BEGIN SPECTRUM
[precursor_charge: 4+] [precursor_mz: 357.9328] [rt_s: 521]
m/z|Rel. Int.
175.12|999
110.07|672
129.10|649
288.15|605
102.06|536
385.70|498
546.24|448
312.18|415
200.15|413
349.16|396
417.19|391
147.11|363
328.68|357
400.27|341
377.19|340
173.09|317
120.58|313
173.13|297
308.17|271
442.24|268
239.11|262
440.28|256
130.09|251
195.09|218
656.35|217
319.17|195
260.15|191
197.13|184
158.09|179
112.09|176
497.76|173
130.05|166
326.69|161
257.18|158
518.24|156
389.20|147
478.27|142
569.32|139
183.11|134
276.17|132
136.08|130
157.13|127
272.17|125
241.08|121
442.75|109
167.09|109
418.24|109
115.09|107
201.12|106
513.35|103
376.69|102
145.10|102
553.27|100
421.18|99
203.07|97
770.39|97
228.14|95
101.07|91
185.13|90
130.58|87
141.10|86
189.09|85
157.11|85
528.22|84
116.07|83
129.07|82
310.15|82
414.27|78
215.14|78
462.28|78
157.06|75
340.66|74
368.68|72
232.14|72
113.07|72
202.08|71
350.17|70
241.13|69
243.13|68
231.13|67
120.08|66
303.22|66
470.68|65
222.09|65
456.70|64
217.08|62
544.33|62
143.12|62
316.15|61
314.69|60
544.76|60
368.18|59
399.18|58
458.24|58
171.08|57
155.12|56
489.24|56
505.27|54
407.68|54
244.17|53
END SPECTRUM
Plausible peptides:
* RMEELNSEKHR: 99%
Calculated mass: 1427.6939 Da
Precursor error: +5.7 ppm
Taxon: Homo sapiens
Observed mass: 1427.702 Da
Assignments:
* 175.12 = y1 +R
* 312.18 = y2 +H
* 440.28 = y3 +K
* 569.32 = y4 +E
* 656.35 = y5 +S
* 328.68 = y5++
* 770.39 = y6 +N
* 385.70 = y6++
* 442.24 = y7++ +L
* 288.15 = b2 +RM
* 417.19 = b3 +E
* 546.24 = b4 +E
* 157.11 = y1-H2O
* 158.09 = y1-NH3
* 376.69 = y6-H2O++
* 377.19 = y6-NH3++
* 497.76 = y8-H2O++
* 399.18 = b3-H2O
* 528.22 = b4-H2O
* 260.15 = a2
* 389.20 = a3
* 518.24 = a4
* 102.06 = immonium E
* 110.07 = immonium H
* 112.09 = immonium R-NH3

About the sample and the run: Sample organism: Homo sapiens. Conditions of this sample: method: Q Exactive, LC-MS/MS. Proteins were proteolysed with trypsin. Fragmentation type: HCD.